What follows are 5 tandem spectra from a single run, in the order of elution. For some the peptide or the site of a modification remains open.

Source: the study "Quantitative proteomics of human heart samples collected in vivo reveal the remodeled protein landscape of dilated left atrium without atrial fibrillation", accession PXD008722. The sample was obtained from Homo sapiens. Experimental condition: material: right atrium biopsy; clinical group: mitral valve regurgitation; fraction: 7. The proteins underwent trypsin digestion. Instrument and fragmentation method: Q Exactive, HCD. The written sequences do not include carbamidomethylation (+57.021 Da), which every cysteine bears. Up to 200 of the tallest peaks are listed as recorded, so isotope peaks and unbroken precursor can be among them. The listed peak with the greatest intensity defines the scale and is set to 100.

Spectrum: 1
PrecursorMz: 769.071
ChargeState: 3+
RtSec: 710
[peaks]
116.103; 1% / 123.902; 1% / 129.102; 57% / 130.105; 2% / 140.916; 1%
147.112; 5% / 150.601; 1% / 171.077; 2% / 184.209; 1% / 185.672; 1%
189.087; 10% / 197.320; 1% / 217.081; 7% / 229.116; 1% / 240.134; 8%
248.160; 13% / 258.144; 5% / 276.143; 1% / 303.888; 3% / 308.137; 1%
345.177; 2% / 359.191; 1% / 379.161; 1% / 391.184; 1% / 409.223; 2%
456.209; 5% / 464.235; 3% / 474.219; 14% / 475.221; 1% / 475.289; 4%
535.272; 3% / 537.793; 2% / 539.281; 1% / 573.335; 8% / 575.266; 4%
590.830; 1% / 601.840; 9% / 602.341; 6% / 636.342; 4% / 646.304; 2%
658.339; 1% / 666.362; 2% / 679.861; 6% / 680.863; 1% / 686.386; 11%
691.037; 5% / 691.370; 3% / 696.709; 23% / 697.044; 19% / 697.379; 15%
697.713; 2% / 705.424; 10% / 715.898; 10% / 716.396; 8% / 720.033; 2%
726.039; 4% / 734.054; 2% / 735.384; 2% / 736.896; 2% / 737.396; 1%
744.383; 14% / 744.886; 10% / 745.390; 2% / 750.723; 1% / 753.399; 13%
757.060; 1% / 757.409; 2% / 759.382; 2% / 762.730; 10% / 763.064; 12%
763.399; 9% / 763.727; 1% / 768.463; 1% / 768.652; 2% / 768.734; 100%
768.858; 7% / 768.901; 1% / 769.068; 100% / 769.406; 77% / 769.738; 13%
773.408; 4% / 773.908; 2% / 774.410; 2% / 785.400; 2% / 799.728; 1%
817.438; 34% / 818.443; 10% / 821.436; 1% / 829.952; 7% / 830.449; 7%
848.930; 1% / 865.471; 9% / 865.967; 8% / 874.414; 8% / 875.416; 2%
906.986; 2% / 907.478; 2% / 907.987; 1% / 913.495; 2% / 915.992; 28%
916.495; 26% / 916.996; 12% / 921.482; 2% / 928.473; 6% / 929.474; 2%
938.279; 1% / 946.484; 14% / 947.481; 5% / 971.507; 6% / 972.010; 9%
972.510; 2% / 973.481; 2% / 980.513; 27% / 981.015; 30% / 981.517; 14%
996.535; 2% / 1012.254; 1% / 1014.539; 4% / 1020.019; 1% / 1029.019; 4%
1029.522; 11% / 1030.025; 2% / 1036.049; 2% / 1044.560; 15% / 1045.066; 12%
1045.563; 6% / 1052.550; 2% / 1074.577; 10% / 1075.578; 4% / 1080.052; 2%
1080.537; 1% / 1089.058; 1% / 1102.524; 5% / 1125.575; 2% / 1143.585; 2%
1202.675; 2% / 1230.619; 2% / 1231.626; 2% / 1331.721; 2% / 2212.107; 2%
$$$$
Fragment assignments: nothing assigned
Possible peptides: unknown

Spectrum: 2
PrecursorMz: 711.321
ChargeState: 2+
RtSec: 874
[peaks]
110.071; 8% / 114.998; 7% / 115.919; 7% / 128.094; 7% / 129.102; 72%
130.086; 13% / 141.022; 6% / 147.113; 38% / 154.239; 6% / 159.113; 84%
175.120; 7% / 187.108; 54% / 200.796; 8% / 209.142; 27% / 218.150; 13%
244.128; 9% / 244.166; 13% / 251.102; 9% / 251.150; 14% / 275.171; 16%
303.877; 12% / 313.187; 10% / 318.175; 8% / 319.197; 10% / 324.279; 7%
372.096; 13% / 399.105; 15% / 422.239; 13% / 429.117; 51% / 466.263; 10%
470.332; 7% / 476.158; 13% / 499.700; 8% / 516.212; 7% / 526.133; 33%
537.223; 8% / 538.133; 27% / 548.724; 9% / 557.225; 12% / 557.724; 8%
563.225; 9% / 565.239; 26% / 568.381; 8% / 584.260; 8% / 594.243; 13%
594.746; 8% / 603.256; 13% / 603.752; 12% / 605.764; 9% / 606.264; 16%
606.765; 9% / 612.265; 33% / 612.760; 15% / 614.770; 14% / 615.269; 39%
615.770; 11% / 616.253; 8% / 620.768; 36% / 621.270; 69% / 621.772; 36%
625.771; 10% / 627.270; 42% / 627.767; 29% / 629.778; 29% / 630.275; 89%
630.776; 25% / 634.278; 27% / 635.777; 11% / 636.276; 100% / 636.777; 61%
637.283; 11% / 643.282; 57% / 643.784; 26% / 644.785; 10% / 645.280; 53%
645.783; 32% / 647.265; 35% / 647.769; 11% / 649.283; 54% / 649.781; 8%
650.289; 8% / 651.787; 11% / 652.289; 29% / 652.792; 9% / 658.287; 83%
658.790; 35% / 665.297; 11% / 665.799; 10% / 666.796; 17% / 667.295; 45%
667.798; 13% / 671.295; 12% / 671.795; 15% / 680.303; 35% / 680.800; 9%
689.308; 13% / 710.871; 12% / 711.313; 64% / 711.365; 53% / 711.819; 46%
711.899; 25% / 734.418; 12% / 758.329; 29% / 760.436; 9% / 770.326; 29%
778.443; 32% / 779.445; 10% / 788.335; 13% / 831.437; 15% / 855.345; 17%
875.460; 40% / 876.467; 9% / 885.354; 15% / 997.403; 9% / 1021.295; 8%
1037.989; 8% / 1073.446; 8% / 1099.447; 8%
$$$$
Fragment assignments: nothing assigned
Possible peptides: no peptide assigned

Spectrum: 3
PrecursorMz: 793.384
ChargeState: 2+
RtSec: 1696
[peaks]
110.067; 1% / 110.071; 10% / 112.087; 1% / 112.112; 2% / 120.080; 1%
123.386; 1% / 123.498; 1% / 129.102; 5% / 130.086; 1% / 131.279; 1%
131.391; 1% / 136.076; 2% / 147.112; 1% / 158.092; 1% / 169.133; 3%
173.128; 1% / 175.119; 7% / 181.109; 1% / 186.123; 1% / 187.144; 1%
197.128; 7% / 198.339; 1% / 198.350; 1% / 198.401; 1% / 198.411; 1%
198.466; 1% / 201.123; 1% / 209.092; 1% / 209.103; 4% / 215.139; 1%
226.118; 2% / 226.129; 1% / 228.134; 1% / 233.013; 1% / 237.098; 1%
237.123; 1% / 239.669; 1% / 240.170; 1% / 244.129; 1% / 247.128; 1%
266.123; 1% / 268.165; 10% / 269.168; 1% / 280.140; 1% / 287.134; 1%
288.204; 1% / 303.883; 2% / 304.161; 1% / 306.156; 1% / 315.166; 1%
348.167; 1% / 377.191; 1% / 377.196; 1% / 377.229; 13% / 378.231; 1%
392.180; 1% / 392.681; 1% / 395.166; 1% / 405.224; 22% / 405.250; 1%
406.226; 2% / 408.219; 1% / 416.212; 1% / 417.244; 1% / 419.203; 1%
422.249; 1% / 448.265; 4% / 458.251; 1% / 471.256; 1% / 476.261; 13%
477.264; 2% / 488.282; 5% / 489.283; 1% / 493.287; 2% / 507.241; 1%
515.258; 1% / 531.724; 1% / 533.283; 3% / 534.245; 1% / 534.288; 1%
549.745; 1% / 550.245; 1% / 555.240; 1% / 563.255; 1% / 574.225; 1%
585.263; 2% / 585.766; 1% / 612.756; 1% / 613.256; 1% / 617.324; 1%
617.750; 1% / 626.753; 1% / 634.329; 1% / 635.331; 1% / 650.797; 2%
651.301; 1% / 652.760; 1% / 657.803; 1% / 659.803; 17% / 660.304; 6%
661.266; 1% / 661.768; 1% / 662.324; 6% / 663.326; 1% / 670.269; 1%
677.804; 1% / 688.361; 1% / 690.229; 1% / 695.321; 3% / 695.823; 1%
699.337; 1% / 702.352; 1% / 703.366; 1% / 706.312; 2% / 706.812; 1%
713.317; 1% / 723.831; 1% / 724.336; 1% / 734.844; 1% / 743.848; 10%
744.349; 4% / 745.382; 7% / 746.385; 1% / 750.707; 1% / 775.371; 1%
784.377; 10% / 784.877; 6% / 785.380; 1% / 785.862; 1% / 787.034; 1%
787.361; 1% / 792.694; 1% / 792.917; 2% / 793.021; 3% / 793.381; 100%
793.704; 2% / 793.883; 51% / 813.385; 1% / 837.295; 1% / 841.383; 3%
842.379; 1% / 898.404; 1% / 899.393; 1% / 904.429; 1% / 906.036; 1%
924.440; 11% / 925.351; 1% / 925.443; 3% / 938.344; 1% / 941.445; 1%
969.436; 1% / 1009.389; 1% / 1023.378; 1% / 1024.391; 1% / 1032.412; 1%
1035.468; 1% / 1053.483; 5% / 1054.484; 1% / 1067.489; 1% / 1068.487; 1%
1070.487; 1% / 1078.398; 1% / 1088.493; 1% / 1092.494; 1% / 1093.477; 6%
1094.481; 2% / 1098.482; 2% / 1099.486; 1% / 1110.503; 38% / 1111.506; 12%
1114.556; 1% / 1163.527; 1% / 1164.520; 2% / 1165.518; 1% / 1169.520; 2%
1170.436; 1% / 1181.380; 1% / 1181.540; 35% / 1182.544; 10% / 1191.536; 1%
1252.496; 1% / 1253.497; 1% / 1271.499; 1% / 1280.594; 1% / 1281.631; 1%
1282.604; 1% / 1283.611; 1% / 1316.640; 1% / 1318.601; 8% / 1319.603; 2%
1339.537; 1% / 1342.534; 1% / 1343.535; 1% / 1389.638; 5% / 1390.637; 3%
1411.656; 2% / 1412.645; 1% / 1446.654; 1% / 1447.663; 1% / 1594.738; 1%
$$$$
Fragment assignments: nothing assigned
Possible peptides: no confident match

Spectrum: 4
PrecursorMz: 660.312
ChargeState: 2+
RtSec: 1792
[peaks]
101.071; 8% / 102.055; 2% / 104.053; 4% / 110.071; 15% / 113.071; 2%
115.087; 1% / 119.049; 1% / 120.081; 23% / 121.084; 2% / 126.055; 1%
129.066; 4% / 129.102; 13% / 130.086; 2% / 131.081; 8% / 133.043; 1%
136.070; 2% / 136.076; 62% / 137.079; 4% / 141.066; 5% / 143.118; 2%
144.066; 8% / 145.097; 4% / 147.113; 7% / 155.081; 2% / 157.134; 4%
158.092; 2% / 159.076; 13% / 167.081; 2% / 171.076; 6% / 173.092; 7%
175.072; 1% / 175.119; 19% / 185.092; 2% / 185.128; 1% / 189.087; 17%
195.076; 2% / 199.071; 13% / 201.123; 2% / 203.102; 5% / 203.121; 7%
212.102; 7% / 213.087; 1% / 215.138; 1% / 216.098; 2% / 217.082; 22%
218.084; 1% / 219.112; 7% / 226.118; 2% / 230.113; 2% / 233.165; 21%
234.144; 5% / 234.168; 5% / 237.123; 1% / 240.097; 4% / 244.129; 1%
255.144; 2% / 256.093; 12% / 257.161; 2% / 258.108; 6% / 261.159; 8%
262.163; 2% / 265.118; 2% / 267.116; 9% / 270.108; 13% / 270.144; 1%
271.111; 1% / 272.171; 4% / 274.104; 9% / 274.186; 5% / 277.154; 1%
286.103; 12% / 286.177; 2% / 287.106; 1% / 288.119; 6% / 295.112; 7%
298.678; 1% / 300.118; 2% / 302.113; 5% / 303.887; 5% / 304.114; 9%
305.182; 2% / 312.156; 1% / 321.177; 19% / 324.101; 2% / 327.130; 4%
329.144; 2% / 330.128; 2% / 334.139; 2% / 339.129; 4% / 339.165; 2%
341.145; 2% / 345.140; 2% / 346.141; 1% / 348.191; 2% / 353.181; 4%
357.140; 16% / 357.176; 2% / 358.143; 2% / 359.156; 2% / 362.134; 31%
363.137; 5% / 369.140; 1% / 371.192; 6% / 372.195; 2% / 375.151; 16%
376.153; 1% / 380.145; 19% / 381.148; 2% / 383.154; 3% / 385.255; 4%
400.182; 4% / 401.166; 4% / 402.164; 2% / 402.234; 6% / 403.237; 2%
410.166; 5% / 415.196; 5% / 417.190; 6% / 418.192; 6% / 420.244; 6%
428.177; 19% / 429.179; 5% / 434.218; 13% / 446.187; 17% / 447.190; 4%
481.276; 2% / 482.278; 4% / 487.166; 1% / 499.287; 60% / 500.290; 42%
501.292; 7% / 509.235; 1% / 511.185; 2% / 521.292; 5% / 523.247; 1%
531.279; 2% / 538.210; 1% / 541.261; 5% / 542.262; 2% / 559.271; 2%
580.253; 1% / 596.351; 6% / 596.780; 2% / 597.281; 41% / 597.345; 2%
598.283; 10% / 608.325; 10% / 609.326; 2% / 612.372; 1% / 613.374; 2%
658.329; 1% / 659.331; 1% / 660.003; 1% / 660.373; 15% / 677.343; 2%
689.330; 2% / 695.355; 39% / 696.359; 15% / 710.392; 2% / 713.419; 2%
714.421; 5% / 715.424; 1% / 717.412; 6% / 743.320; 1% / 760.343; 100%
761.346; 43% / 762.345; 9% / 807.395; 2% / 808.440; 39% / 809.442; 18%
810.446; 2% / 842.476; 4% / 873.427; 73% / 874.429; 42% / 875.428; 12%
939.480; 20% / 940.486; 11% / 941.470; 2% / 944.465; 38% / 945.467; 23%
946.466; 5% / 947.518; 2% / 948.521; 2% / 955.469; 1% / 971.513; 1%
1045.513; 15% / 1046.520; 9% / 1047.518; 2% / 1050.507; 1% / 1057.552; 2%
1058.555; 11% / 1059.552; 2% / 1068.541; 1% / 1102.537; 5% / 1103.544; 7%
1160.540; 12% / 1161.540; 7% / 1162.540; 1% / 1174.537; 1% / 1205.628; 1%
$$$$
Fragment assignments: nothing assigned
Possible peptides: not identified

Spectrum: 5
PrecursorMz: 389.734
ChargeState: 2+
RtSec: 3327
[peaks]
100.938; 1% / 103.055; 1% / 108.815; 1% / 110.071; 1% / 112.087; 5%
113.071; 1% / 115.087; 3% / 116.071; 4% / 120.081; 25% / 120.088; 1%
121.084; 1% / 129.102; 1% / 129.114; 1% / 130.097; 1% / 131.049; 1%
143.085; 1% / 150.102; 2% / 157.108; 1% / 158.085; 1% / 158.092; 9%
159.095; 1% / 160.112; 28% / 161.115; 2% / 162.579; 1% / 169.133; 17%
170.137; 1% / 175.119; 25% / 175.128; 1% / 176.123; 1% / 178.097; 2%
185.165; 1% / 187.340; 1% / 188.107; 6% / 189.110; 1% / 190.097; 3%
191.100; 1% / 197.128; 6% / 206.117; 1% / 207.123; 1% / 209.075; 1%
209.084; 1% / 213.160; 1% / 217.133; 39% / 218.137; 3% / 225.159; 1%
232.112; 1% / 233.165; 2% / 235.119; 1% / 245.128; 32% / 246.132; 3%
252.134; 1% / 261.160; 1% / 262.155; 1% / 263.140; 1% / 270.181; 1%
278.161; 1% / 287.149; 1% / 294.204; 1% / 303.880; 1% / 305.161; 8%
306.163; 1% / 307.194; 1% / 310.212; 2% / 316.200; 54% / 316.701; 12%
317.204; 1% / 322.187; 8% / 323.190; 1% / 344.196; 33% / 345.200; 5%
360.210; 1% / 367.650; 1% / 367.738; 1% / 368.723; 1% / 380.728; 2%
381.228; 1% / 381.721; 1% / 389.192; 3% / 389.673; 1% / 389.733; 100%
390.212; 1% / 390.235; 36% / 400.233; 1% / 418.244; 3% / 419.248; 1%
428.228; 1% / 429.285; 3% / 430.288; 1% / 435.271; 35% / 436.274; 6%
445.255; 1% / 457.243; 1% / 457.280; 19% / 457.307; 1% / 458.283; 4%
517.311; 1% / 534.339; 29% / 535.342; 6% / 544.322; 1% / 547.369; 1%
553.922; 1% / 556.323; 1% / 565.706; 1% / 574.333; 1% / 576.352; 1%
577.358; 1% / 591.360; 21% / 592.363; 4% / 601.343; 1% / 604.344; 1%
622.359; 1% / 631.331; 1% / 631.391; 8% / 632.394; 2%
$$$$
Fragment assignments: nothing assigned
Possible peptides: no confident match